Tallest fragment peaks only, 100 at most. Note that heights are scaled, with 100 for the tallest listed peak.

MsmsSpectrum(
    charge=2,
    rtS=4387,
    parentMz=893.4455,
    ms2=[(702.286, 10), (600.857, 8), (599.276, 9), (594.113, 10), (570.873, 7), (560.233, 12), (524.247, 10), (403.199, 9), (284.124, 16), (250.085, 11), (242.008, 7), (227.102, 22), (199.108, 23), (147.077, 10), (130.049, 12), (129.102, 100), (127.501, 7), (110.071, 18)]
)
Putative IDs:
1) KVPEGFEILAHSDICQ (confidence 0.60)
Measured neutral mass: 1784.876 Da
Identified fragments: imm H 110.071; internal-PEG 284.124; y_1-NH3 130.049; internal-PEGFE 560.233; y_2 250.085; y_6 702.286; y_1 147.077

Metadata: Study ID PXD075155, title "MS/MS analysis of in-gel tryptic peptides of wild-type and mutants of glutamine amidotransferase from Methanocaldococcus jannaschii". Organism(s): Methanocaldococcus jannaschii. Recorded for this sample: material: purified recombinant glutamine amidotransferase, in-gel tryptic peptides; genotype: D110N substitution. Proteins were digested with trypsin. Data acquired on Q Exactive HF.